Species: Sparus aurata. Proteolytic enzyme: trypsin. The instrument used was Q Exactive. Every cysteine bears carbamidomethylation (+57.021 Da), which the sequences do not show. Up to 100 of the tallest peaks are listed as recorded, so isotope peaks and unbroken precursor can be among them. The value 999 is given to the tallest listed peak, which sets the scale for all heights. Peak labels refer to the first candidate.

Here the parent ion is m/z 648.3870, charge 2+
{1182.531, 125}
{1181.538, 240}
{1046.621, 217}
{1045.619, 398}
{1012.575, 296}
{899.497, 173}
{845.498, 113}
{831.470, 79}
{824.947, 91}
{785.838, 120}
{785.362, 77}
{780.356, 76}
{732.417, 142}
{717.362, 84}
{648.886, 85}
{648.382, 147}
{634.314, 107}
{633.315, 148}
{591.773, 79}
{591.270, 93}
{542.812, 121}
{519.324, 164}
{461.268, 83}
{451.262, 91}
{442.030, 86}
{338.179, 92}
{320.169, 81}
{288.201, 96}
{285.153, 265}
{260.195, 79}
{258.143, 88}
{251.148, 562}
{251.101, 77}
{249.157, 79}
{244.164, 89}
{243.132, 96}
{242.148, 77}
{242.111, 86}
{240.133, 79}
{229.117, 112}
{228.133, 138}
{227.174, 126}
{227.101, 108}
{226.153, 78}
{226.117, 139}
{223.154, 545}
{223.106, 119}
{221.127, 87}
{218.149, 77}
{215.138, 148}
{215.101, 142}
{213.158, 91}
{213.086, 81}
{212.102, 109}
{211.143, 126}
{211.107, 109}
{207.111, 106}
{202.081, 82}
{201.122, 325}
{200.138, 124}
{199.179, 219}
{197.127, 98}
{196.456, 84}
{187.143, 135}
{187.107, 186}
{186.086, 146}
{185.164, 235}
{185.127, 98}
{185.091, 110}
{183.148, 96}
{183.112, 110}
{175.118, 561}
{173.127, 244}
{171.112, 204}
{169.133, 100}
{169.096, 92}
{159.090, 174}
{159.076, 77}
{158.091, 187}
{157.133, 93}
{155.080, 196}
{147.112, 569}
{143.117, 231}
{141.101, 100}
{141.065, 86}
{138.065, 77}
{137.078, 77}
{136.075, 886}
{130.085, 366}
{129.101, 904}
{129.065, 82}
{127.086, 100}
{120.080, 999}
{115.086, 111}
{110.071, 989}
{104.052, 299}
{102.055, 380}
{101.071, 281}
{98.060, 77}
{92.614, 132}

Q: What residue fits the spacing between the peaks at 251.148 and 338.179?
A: Spacing 87.031 -> serine (S), residue mass 87.032.

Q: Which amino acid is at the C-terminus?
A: K (lysine).

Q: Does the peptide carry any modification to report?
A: None to report.

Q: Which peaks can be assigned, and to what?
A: 147.11 is y1 +K; 260.20 is y2 +L; 461.27 is y4 +SN; 732.42 is y7 +SLA; 845.50 is y8 +I; 1045.62 is y10 +SI; 251.15 is b2 +HL; 338.18 is b3 +S; 451.26 is b4 +I; 129.10 is y1-H2O; 130.09 is y1-NH3; 320.17 is b3-H2O; 223.15 is a2; 648.38 is precursor(2+); 110.07 is immonium H; 648.89 is precursor(2+) M+1; 1046.62 is y10 M+1

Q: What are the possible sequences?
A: HLSIISLASNLK
Probability: 99%

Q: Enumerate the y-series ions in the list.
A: y1, y2, y4, y7, y8 and y10.

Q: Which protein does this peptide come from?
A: COP9 constitutive photomorphogenic homolog subunit 7A (COPS7A, A0A671YEV1), residues 85 to 96.

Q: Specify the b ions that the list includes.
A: b2, b3 and b4.